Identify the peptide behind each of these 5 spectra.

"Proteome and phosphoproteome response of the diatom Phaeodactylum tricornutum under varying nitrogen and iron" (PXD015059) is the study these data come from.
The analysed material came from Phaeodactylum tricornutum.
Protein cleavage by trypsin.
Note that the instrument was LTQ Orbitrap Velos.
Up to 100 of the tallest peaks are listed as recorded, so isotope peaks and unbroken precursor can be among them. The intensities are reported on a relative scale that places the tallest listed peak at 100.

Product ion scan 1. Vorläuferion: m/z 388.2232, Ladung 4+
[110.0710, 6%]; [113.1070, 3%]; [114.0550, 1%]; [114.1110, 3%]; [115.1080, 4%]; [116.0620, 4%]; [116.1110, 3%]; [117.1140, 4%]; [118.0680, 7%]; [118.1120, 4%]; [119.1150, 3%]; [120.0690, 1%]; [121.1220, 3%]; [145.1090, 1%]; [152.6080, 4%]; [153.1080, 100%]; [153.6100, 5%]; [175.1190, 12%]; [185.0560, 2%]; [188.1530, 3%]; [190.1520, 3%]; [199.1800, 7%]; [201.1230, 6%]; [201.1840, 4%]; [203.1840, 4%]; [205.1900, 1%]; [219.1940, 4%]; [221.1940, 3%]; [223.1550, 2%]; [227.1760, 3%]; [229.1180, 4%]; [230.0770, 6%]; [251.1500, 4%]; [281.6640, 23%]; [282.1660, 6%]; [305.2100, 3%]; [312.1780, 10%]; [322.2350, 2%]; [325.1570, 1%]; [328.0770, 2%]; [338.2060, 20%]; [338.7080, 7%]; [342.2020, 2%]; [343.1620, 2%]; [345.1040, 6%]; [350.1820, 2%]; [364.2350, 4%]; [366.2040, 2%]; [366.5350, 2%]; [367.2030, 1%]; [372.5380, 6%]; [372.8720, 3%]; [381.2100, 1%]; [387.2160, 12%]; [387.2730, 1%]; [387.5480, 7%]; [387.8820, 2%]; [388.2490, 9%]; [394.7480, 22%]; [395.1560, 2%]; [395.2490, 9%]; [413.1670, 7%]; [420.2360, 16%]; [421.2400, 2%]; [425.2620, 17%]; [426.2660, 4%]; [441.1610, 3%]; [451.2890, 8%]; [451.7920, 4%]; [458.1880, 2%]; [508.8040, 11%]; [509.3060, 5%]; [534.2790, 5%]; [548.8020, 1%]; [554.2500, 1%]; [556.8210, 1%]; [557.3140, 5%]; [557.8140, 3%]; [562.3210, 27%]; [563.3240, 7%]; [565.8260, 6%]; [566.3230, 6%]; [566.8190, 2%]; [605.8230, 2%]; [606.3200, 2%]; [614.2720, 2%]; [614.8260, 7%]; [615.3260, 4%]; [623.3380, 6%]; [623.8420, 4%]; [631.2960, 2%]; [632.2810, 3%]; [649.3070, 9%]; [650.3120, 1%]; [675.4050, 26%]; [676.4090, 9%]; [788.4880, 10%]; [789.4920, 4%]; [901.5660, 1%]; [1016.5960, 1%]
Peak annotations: y1+ +R = 175.12, y2+ +H = 312.18, y3+ +L = 425.26, y4+ +H = 562.32, y4++ = 281.66, y5+ +L = 675.41, y5++ = 338.21, y6+ +I = 788.49, y6++ = 394.75, y7+ +L = 901.57, y7++ = 451.29, y8+ +D = 1016.60, y8++ = 508.80, y9++ +N = 565.83, b1+ +(itraq8)-D = 420.24, b2+ +N = 534.28, b3+ +D = 649.31, y9-H2O++ = 556.82, y9-NH3++ = 557.31, b3-H2O+ = 631.30, b3-NH3+ = 632.28, internal-LI-CO = 199.18, internal-DL-CO = 201.12, internal-LH-CO = 223.16, internal-LI = 227.18, internal-DL = 229.12, internal-ND = 230.08, internal-LH = 251.15, internal-DLI = 342.20, internal-NDL = 343.16, internal-ILH = 364.24, immonium H = 110.07, tag ion = 305.21, tag reporter = 113.11, tag reporter = 114.11, tag reporter = 115.11, tag reporter = 116.11, tag reporter = 117.11, tag reporter = 118.11, tag reporter = 119.12, tag reporter = 121.12, y4++ isotope = 282.17, y5++ isotope = 338.71, y6++ isotope = 395.25, b1+ isotope = 421.24, y3+ isotope = 426.27, y7++ isotope = 451.79, y8++ isotope = 509.31, y9-NH3++ isotope = 557.81, y4+ isotope = 563.32, y9++ isotope = 566.32, b3+ isotope = 650.31, y5+ isotope = 676.41, y6+ isotope = 789.49
Top candidate: (itraq8)-DNDLILHLHR, near certain, 99%

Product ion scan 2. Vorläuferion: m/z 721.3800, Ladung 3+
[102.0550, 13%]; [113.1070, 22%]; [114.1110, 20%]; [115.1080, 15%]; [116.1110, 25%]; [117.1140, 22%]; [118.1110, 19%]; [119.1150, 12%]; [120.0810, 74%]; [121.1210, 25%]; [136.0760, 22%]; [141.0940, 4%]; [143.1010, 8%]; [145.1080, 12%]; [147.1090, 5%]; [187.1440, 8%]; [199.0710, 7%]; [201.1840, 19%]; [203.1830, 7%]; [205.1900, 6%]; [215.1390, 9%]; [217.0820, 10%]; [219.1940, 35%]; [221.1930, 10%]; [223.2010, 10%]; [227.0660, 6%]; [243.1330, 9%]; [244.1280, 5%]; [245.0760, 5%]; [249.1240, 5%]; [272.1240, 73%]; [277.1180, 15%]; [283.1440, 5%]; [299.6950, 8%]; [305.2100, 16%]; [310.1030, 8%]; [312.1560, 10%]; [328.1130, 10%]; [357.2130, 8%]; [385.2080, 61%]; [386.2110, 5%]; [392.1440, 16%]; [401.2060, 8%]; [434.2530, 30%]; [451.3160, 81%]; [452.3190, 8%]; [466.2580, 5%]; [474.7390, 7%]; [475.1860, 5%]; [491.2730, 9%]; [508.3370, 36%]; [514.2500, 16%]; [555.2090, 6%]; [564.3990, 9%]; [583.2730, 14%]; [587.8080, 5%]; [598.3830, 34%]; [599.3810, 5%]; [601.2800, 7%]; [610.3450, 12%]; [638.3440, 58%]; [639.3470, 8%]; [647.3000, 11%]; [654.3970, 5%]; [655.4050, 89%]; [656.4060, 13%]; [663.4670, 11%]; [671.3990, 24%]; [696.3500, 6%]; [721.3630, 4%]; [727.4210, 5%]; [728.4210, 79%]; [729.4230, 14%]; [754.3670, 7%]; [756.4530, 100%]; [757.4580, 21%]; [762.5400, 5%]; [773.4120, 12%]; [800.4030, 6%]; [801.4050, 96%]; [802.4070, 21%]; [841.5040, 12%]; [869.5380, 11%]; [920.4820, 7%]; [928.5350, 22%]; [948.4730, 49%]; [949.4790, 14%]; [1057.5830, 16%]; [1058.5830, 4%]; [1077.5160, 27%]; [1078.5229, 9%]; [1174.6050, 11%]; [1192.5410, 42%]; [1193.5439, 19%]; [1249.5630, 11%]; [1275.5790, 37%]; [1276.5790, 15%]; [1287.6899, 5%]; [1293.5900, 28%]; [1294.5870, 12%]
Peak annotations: y1+ +K(itraq8) = 451.32, y2+ +F = 598.38, y2++ = 299.70, y3+ +G = 655.41, y4+ +T = 756.45, y5+ +L = 869.54, b1+ +(itraq8)-E = 434.25, b2+ +G = 491.27, b3+ +F = 638.34, b4+ +Y = 801.41, b5+ +F = 948.47, b6+ +E = 1077.52, b7+ +D = 1192.54, b8+ +T = 1293.59, b8-H2O+ = 1275.58, a3+ = 610.35, a4+ = 773.41, a5+ = 920.48, internal-TL-CO = 187.14, internal-DT-H2O = 199.07, internal-TL = 215.14, internal-DT = 217.08, internal-ED-H2O = 227.07, internal-ED = 245.08, internal-FE-CO = 249.12, internal-FE = 277.12, internal-FED = 392.14, internal-YFED = 555.21, immonium E = 102.06, immonium Y = 136.08, tag ion = 305.21, tag reporter = 113.11, tag reporter = 114.11, tag reporter = 115.11, tag reporter = 116.11, tag reporter = 117.11, tag reporter = 118.11, tag reporter = 119.12, tag reporter = 121.12, y1+ isotope = 452.32, y2+ isotope = 599.38, b3+ isotope = 639.35, y3+ isotope = 656.41, y4+ isotope = 757.46, b4+ isotope = 802.41, b5+ isotope = 949.48, b6+ isotope = 1078.52, b7+ isotope = 1193.54, b8-H2O+ isotope = 1276.58, b8+ isotope = 1294.59
Top candidate: (itraq8)-EGFYFEDTLTGFK(itraq8), near certain, 99%

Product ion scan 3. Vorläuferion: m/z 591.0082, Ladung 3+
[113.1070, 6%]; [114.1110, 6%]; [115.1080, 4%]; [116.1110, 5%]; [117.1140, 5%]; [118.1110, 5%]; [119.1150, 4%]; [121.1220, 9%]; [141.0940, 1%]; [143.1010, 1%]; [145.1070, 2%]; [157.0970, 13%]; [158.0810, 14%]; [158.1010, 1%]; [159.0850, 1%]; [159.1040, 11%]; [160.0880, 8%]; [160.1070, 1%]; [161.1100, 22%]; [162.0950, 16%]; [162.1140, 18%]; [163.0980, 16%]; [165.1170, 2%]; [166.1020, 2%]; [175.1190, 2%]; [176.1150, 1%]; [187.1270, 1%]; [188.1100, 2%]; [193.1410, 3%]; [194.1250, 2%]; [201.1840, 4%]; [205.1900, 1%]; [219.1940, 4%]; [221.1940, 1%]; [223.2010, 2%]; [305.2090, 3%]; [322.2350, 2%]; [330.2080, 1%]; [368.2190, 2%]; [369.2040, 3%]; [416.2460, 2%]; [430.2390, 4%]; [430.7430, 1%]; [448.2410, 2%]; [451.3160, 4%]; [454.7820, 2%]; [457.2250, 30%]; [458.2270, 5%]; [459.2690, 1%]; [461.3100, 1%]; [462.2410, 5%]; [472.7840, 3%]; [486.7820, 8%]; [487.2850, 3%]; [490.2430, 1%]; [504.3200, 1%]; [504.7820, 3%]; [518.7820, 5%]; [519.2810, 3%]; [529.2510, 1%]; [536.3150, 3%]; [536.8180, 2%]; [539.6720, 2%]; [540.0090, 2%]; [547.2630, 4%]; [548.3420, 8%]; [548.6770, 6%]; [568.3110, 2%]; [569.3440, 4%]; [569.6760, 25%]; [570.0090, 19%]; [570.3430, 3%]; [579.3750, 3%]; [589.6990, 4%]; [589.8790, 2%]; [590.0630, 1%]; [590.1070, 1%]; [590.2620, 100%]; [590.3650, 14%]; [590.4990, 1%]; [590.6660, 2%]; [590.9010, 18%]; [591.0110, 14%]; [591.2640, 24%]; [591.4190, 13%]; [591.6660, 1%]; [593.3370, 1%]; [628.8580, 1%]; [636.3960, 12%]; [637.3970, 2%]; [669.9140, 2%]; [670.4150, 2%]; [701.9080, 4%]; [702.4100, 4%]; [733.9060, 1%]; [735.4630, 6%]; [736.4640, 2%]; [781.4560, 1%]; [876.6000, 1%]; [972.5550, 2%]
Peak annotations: y1+ +K(itraq8) = 451.32, y3+ +GA = 579.38, y4+ +G = 636.40, y5+ +V = 735.46, b1+ +(itraq8)-R = 461.31, b5++ = 462.24, b6++ +I = 518.78, b7++ +V = 568.31, b6-CH4SO+ = 972.56, prec-CH4SO+++ = 569.68, prec+++ = 591.01, tag ion = 305.21, tag reporter = 113.11, tag reporter = 114.11, tag reporter = 115.11, tag reporter = 116.11, tag reporter = 117.11, tag reporter = 118.11, tag reporter = 119.12, tag reporter = 121.12, b6++ isotope = 519.28, prec-CH4SO+++ isotope = 570.01, prec-CH4SO+++ 2nd isotope = 570.34, y4+ isotope = 637.40, y5+ isotope = 736.46
Top candidate: (itraq8)-RPM(ox)M(ox)AIVGGAK(itraq8), very likely, 90%

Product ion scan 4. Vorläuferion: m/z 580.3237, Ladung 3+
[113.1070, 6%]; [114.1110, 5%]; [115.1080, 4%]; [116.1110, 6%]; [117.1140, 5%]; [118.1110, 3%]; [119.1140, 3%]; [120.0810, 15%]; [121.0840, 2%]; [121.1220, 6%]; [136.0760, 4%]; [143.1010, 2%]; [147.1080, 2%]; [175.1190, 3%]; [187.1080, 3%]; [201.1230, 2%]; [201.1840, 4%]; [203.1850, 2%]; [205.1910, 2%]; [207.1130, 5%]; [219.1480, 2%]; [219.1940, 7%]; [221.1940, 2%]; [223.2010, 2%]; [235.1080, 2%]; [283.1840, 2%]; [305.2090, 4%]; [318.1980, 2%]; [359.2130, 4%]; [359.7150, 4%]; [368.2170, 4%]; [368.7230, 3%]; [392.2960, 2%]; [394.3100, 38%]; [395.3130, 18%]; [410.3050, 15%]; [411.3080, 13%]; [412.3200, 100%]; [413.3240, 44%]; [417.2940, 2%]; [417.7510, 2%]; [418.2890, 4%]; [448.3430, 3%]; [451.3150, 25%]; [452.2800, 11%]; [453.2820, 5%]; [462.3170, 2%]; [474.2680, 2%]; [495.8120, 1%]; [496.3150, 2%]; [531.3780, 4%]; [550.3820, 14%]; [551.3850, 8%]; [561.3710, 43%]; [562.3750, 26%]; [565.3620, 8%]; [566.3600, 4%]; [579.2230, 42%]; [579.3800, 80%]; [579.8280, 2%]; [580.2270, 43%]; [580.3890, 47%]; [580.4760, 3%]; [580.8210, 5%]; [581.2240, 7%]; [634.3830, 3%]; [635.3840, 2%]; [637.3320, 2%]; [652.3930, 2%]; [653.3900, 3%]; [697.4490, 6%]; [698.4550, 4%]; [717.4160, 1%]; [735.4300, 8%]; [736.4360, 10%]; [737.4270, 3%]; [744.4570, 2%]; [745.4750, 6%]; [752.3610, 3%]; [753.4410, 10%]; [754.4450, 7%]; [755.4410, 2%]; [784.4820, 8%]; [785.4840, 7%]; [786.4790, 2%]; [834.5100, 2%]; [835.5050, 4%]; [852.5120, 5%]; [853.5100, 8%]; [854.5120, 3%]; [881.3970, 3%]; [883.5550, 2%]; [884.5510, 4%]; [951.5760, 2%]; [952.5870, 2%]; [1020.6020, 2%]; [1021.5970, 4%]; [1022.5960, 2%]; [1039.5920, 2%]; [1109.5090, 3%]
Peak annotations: y1+ +R = 175.12, y4+ +AVE = 474.27, y5+ +Y = 637.33, y6+ +D = 752.36, y7+ +E = 881.40, y9+ +DL = 1109.51, b1+ +(itraq8)-I = 418.29, b2+ +L = 531.38, b4+ +VD = 745.48, immonium Y = 136.08, tag reporter = 113.11, tag reporter = 114.11, tag reporter = 115.11, tag reporter = 116.11, tag reporter = 117.11, tag reporter = 118.11, tag reporter = 119.11, tag reporter = 121.12
Top candidate: (itraq8)-ILVDLEDYAVER, very likely, 90%

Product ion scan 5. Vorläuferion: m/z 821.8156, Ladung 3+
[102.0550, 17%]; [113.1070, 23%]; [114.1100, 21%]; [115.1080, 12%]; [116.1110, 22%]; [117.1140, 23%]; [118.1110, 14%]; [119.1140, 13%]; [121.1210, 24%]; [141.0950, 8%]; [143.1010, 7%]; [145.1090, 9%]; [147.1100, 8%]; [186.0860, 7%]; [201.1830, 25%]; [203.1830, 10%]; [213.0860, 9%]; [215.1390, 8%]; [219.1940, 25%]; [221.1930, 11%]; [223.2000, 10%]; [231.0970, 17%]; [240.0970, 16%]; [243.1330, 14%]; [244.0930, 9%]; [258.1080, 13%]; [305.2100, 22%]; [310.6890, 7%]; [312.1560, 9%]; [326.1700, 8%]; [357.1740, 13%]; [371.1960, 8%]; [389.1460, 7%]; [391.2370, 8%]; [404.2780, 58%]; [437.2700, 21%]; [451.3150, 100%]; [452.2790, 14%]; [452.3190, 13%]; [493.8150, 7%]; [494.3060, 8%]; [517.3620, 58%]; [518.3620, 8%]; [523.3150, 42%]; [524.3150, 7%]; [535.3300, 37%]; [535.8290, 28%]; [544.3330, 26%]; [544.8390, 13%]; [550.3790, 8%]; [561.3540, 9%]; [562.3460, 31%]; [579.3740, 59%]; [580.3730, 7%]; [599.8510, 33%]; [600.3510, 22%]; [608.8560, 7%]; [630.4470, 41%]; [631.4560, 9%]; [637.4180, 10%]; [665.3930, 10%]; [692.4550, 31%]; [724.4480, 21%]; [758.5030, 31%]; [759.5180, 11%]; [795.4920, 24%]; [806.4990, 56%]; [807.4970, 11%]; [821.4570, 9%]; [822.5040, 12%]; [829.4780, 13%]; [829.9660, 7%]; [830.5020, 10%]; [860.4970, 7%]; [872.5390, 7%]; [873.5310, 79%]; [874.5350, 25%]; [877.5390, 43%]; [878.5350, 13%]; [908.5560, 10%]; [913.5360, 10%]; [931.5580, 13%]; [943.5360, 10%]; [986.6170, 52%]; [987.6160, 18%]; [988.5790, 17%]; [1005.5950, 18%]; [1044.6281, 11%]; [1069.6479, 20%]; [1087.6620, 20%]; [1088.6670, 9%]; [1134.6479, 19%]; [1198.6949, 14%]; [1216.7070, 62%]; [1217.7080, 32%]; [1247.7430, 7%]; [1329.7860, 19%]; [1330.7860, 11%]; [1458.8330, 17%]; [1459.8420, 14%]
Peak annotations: y1+ +K(itraq8) = 451.32, y2+ +Q = 579.37, y3+ +L = 692.46, y4+ +N = 806.50, y5+ +A = 877.54, y6+ +Q = 1005.60, y7+ +E = 1134.65, b1+ +(itraq8)-V = 404.28, b2+ +I = 517.36, b3+ +L = 630.45, b4+ +Q = 758.50, b5+ +D = 873.53, b6+ +I = 986.62, b7+ +T = 1087.66, b8+ +E = 1216.71, b9+ +L = 1329.79, b10+ +E = 1458.83, y2-NH3+ = 562.35, y6-NH3+ = 988.58, b7-H2O+ = 1069.65, b8-H2O+ = 1198.69, internal-AN = 186.09, internal-TE-H2O = 213.09, internal-IT = 215.14, internal-TE = 231.10, internal-EQ-H2O = 240.10, internal-EL = 243.13, internal-QD = 244.09, internal-EQ = 258.11, internal-LQD = 357.17, immonium E = 102.06, tag ion = 305.21, tag reporter = 113.11, tag reporter = 114.11, tag reporter = 115.11, tag reporter = 116.11, tag reporter = 117.11, tag reporter = 118.11, tag reporter = 119.11, tag reporter = 121.12, y1+ isotope = 452.32, b2+ isotope = 518.36, y2+ isotope = 580.37, b3+ isotope = 631.46, y4+ isotope = 807.50, b5+ isotope = 874.54, y5+ isotope = 878.54, b6+ isotope = 987.62, b7+ isotope = 1088.67, b8+ isotope = 1217.71, b9+ isotope = 1330.79, b10+ isotope = 1459.84
Top candidate: (itraq8)-VILQDITELEQANLQK(itraq8), near certain, 99%